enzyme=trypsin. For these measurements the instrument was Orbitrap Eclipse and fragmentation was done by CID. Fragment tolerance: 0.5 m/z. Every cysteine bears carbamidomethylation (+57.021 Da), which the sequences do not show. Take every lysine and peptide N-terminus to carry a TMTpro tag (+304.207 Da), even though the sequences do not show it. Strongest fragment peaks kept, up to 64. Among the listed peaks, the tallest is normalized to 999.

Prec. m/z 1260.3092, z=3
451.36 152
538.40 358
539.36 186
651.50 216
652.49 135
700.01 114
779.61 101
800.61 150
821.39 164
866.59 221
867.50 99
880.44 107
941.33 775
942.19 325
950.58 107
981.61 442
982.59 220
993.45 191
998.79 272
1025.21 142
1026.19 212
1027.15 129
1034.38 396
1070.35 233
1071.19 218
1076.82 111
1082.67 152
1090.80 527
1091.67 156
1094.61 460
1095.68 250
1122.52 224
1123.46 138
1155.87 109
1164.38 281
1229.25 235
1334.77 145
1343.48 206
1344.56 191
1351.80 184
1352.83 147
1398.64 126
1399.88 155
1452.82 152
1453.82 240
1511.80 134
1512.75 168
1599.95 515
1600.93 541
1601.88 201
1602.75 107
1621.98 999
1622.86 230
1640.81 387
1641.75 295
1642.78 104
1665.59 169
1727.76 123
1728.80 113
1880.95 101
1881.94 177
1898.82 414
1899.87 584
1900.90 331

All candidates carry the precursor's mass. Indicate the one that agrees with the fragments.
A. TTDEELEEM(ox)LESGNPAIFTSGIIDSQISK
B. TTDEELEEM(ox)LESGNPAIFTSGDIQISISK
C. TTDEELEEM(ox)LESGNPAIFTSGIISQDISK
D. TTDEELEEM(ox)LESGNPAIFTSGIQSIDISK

A
Matched b and y ions by option: 23 for A, 19 for B, 21 for C and 20 for D.

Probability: 0.99
Annotated peaks: 451.36: y1, 538.40: y2, 651.50: y3, 700.01: b9²⁺, 779.61: y4, 800.61: y12²⁺, 866.59: y5, 867.50: y5+i, 880.44: b5, 941.33: y15²⁺, 981.61: y6, 982.59: y6+i, 993.45: b6, 1025.21: b16-H2O²⁺, 1034.38: b16²⁺, 1070.35: y18²⁺, 1090.80: b17²⁺, 1094.61: y7, 1095.68: y7+i, 1122.52: b7, 1123.46: b7+i, 1164.38: b18²⁺, 1343.48: b22²⁺, 1351.80: y10, 1352.83: y10+i, 1398.64: b9, 1399.88: b23²⁺, 1452.82: y11, 1511.80: b10, 1599.95: y12, 1600.93: y12+i, 1640.81: b11, 1641.75: b11+i, 1727.76: b12, 1728.80: b12+i, 1898.82: b14, 1899.87: b14+i